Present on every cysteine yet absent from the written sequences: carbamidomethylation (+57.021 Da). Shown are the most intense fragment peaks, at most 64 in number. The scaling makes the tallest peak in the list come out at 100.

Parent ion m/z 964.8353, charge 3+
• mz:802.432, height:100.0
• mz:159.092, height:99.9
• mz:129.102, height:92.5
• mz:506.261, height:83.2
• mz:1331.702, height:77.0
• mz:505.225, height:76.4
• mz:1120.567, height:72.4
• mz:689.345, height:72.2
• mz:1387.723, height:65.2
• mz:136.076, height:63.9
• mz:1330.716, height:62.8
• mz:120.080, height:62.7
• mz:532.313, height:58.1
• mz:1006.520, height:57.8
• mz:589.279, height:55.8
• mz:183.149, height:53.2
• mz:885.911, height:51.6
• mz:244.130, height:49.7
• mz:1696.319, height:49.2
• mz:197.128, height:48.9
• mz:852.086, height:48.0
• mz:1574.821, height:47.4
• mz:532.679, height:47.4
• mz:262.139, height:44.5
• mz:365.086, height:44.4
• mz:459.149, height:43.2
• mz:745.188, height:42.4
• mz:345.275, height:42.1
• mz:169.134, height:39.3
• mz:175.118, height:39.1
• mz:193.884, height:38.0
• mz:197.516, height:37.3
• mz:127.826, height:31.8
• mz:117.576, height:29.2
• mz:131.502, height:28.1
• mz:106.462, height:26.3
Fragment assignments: y2 (262.139), y4 (505.225), y6 (689.345), y7 (802.432), y9 (1006.520), y10 (1120.567), y12 (1330.716), y13 (1387.723), b2 (244.130), b4 (506.261), y1-18 (129.102), internal PV-28 (169.134), internal PV (197.128), immonium F (120.080), immonium Y (136.076), immonium W (159.092)
What it could be:
1. DKYVIPVYGNGLWGPINGFIALNEDK (90%)
Modified residues: none | Formula: C136H202N32O38 | Calculated mass: 2891.4858 Da | Precursor mass error: -0.6 ppm | Cleavages seen: 10 of 25 | Protein match: Na(+)-translocating NADH-quinone reductase subunit C (nqrC, A0A2M8TRH9) | Residues: 118-143 | Taxon: Prevotella intermedia

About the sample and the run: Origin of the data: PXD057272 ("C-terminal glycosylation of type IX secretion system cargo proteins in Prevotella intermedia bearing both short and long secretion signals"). The sample material stems from Prevotella intermedia ATCC 25611 = DSM 20706. Sample conditions: strain: ATCC 25611; medium: brain-heart infusion and tryptic soy broth with hemin, vitamin K and cysteine; time: 24 h growth. Digestion was done with trypsin. What were the spectra measured on? Orbitrap Fusion Lumos.